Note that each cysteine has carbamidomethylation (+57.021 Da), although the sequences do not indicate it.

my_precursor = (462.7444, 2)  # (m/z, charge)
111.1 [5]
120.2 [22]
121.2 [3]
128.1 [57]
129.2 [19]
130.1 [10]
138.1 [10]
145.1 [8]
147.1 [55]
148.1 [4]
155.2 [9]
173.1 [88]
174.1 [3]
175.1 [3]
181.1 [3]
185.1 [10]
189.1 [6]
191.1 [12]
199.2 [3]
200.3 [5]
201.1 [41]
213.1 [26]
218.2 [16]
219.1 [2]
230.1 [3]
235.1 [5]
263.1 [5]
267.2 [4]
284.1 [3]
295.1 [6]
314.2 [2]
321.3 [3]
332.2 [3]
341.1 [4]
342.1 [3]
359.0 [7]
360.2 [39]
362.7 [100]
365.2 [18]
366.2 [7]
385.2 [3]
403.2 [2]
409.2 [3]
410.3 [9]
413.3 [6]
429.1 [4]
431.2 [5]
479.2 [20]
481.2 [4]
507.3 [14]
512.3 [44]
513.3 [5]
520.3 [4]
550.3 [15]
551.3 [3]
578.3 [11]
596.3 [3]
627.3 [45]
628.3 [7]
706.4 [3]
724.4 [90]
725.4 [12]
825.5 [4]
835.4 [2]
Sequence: VTPDFFAK [confident, 99%]
Modified residues: none
Chemical formula: C45H65N9O12
Error: -1.1 ppm
Bonds covered: 7 of 7
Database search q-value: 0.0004
Residues whose order the peaks leave open: none
Fragment matches: y1 (147.1), y2 (218.2), y3 (365.2), y4 (512.3), y5 (627.3), y5++ (314.2), y6 (724.4), y6++ (362.7), y7 (825.5), b2 (201.1), y6-H2O (706.4), a2 (173.1), a4 (385.2), imm. F (120.2), y4 isotope (513.3), y5 isotope (628.3), y6 isotope (725.4)

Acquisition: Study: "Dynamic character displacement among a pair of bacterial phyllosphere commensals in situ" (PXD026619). The study's record names Rhizobium sp. Leaf68 and Sphingomonas sp. Leaf257. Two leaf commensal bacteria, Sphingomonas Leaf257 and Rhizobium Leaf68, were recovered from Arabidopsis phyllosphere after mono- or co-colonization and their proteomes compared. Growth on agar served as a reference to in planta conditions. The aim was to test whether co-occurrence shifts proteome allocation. The digesting enzyme was trypsin. Tandem mass spectra were obtained on Orbitrap Fusion by means of HCD fragmentation. Fragment m/z values are accurate only to about 0.5.